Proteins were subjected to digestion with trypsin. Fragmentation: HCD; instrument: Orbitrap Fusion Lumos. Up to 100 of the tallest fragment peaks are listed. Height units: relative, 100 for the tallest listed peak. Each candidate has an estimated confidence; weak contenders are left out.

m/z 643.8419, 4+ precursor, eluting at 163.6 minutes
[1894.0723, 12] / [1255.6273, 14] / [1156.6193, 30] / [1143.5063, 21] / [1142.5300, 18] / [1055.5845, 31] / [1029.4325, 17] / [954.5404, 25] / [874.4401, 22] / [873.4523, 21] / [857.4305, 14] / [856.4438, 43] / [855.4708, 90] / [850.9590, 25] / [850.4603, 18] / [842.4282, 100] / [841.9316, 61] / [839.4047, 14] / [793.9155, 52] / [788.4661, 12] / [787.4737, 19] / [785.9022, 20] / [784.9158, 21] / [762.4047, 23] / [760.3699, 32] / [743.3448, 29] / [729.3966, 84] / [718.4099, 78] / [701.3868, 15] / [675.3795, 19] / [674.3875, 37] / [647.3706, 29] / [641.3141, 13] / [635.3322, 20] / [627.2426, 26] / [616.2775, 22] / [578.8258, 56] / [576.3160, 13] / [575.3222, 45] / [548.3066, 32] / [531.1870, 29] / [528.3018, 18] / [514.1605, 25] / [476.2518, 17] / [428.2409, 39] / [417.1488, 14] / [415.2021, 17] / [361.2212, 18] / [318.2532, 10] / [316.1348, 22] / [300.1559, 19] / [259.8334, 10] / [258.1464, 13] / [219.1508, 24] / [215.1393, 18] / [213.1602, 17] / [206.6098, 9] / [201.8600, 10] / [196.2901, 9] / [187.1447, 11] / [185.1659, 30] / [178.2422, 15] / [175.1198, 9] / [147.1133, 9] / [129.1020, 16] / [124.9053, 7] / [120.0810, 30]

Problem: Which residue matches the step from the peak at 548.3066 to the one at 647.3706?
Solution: The residue mass of valine (V) is 99.0684, which matches the gap of 99.0640.

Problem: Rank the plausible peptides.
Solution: VINDNFGIIEGLMTTVHAVTATQK - 99%

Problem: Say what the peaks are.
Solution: 147.1133 = y1; 548.3066 = y5; 647.3706 = y6; 718.4099 = y7; 855.4708 = y8; 428.2409 = y8²⁺; 954.5404 = y9; 1055.5845 = y10; 528.3018 = y10²⁺; 1156.6193 = y11; 578.8258 = y11²⁺; 729.3966 = y14²⁺; 793.9155 = y15²⁺; 850.4603 = y16²⁺; 213.1602 = b2; 760.3699 = b7; 873.4523 = b8; 129.1020 = y1-H2O; 258.1464 = y2-NH3; 701.3868 = y7-NH3; 635.3322 = y12-H2O²⁺; 784.9158 = y15-H2O²⁺; 841.9316 = y16-NH3²⁺; 743.3448 = b7-NH3; 185.1659 = a2; 300.1559 = internal IEG; 120.0810 = F immonium; 842.4282 = y16-NH3²⁺ isotope; 850.9590 = y16²⁺ isotope

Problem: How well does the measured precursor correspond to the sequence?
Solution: The theoretical m/z is 643.8414, which gives an error of +0.7 ppm.

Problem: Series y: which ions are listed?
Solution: y1, y5, y6, y7, y8, y9, y10, y11, y14, y15 and y16.